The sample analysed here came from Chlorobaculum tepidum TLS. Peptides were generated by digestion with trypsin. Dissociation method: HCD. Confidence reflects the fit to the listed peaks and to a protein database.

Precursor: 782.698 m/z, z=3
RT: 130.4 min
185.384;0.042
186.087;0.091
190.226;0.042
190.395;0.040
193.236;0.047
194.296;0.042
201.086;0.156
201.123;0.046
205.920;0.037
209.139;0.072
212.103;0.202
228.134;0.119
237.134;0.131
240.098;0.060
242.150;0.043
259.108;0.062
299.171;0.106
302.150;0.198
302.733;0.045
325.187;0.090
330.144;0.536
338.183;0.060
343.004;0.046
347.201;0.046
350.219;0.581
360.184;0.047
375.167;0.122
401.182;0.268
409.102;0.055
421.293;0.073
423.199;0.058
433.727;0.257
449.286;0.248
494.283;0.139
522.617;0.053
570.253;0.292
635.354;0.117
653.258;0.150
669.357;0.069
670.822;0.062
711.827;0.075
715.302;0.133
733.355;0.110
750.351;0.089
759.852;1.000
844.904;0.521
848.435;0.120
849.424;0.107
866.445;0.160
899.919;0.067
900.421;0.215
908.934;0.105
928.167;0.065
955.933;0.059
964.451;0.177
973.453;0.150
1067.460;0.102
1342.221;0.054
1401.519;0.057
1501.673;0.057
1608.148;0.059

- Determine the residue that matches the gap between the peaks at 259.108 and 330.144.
  The observed gap, 71.036, agrees with the residue mass of alanine (A), 71.037.

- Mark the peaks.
  y2 +YR: 338.183
y3 +R: 494.283
y7: 866.445
y7²⁺: 433.727
y12²⁺: 759.852
y14²⁺ +GL: 844.904
y15²⁺ +Q: 908.934
y16²⁺ +E: 973.453
b2 +[Gln->pyro-Glu]-QF: 259.108
b3 +A: 330.144
b4 +A: 401.182
b7 +EQG: 715.302
y6-NH3: 750.351
y7-H2O: 848.435
y7-NH3: 849.424
y8-NH3: 964.451
y12-NH3: 1501.673
y15-NH3²⁺: 900.421
a3: 302.150
int. QG: 186.087
int. AE: 201.086
int. PN: 212.103
int. QGL: 299.171
int. LPN: 325.187
int. PNY: 375.167
int. PNYYD: 653.258

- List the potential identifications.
  [Gln->pyro-Glu]-QFAAEQGLPNYYDVGTDRYR (very strong)

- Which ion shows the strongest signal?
  m/z 759.852, ion y12²⁺, the last 12 residues (PNYYDVGTDRYR), charge 2+.

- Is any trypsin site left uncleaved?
  1 skipped, after R18.

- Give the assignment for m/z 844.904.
  m/z 844.904 is y14²⁺: the last 14 residues (GLPNYYDVGTDRYR), charge 2+.